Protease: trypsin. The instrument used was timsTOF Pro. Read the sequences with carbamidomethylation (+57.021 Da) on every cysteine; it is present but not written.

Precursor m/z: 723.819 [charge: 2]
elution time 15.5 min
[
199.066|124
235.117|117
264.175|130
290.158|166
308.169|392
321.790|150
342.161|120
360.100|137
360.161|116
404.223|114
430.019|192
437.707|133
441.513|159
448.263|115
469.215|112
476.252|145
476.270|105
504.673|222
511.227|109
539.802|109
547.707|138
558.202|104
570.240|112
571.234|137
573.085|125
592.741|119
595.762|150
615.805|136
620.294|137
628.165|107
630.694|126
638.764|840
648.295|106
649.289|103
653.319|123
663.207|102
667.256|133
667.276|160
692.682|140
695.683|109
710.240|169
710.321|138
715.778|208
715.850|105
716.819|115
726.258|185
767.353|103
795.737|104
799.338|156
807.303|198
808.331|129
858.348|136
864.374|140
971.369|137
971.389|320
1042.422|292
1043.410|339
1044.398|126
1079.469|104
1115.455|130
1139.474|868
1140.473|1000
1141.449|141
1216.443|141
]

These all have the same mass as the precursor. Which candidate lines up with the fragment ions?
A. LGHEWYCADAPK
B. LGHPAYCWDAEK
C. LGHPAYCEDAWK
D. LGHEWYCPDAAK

Best fit: C
b and y ions matched: 5 for A, 10 for B, 12 for C and 5 for D.

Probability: 99%
Assigned peaks:
290.158 b3-H2O
308.169 b3
404.223 y3
448.263 a5
469.215 int. HPAY
476.270 b5
570.240 y9(2+)
638.764 y10(2+)
648.295 y5
667.276 y11(2+)
799.338 b7
808.331 y6
971.389 y7
1042.422 y8
1043.410 b9
1139.474 y9
1140.473 y9 13C